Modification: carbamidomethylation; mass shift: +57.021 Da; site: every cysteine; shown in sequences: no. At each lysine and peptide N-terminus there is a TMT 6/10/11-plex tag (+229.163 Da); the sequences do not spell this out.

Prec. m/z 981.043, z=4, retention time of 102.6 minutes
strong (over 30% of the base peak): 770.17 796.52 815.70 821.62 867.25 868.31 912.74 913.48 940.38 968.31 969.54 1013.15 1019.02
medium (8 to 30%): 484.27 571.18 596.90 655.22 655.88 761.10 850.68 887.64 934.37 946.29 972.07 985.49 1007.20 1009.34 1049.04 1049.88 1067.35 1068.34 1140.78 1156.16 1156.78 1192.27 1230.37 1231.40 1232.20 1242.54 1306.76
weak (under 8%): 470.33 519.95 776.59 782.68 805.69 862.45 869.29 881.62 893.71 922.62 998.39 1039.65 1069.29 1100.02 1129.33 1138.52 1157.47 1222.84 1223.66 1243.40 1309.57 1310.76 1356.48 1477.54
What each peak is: y5+ = 571.18, b11++ = 655.22, y7+ = 770.17, y8+ = 867.25, y9+ = 968.31, b18-H2O++ or b18-NH3++ = 1009.34, y21++ = 1049.04, y10+ = 1067.35, y10+ iso1 = 1068.34, y11+ = 1138.52, b21++ = 1140.78, y23++ = 1156.78, y24++ = 1192.27, b23-H2O++ = 1231.40, y25++ = 1242.54, y26++ = 1306.76, b11+ = 1309.57, b11+ iso1 = 1310.76, y27++ = 1356.48, b28++ = 1477.54
Best match: AQVVLQAVTAVQTANTPLSGTTVSESAVTPAQSPVLR (probable, 90%)
Modified residues: only the fixed ones
Monoisotopic mass: 3920.1421 Da
Intensity explained: 33%
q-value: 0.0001
Protein match: Polypyrimidine tract-binding protein 2 (Ptbp2, Q91Z31)
Organism: Mus musculus

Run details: The biological material was derived from Mus musculus. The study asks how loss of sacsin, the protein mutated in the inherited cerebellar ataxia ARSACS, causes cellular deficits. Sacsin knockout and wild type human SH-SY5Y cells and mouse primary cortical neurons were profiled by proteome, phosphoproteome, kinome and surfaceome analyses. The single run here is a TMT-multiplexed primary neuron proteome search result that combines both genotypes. Digestion was done with trypsin. Fragmentation was carried out by CID. Fragment masses are of low resolution, good to about 0.5 m/z.